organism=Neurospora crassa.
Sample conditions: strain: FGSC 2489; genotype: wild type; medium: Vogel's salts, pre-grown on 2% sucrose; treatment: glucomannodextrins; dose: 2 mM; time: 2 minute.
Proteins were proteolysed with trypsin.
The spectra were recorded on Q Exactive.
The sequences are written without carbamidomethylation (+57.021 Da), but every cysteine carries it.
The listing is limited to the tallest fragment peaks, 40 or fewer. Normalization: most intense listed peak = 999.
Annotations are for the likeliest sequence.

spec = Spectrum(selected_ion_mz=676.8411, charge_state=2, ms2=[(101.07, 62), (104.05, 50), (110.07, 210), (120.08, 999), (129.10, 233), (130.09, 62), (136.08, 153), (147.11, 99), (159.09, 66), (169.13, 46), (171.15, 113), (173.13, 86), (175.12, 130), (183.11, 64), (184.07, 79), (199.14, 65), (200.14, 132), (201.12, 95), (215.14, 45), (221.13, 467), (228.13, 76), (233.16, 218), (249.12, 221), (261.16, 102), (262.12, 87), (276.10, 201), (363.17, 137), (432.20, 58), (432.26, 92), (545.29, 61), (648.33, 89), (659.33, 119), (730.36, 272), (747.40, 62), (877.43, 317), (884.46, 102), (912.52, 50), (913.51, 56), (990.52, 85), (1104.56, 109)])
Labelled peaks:
m/z 276.10: y2 +PC
m/z 432.20: y3 +R
m/z 545.29: y4 +L
m/z 659.33: y5 +N
m/z 730.36: y6 +A
m/z 877.43: y7 +F
m/z 990.52: y8 +L
m/z 1104.56: y9 +N
m/z 249.12: b2 +TF
m/z 363.17: b3 +N
m/z 221.13: a2
m/z 200.14: internal NL-CO
m/z 228.13: internal NL
m/z 233.16: internal LF-CO
m/z 261.16: internal LF
m/z 262.12: internal FN
m/z 120.08: Imm-F
Top candidate: TFNLFANLRPC - 99%
Modifications: only the fixed ones
Monoisotopic mass: 1351.6707 Da
Precursor error: -2.2 ppm
Cleavages seen: 8 of 10
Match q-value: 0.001
From protein: Isocitrate dehydrogenase [NAD] subunit 2, mitochondrial (tca-4, Q7S9K8)
Species: Neurospora crassa
Residues the ladder does not order: T1-F2, P10-C11